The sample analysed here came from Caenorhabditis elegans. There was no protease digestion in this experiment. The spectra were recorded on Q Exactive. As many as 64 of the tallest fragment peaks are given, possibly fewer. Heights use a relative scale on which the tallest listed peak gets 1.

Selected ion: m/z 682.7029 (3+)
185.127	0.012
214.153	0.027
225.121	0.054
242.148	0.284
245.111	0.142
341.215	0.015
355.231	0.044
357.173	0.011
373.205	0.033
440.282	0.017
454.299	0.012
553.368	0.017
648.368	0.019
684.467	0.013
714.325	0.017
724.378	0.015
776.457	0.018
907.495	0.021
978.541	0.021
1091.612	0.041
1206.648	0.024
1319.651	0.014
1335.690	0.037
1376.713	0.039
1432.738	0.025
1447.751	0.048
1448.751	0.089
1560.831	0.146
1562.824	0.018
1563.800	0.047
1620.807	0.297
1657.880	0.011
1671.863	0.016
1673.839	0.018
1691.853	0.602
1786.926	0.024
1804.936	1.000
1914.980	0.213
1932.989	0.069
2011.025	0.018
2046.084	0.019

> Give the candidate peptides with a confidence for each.
IQIAGDLEDLAMKFKKPE (0.99)

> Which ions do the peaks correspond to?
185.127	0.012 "int IA"
214.153	0.027 "a2+"
225.121	0.054 "b2-NH3+"
242.148	0.284 "b2+"
245.111	0.142 "y2+"
341.215	0.015 "unassigned"
355.231	0.044 "b3+"
357.173	0.011 "int IAGD"
373.205	0.033 "y3+"
440.282	0.017 "unassigned"
454.299	0.012 "unassigned"
553.368	0.017 "unassigned"
648.368	0.019 "y5+"
684.467	0.013 "unassigned"
714.325	0.017 "unassigned"
724.378	0.015 "unassigned"
776.457	0.018 "y6+"
907.495	0.021 "y7+"
978.541	0.021 "y8+"
1091.612	0.041 "y9+"
1206.648	0.024 "y10+"
1319.651	0.014 "unassigned"
1335.690	0.037 "y11+"
1376.713	0.039 "unassigned"
1432.738	0.025 "unassigned"
1447.751	0.048 "unassigned"
1448.751	0.089 "y12+"
1560.831	0.146 "unassigned"
1562.824	0.018 "unassigned"
1563.800	0.047 "y13+"
1620.807	0.297 "y14+"
1657.880	0.011 "unassigned"
1671.863	0.016 "unassigned"
1673.839	0.018 "y15-H2O+"
1691.853	0.602 "y15+"
1786.926	0.024 "y16-H2O+"
1804.936	1.000 "y16+"
1914.980	0.213 "y17-H2O+"
1932.989	0.069 "y17+"
2011.025	0.018 "unassigned"
2046.084	0.019 "p+"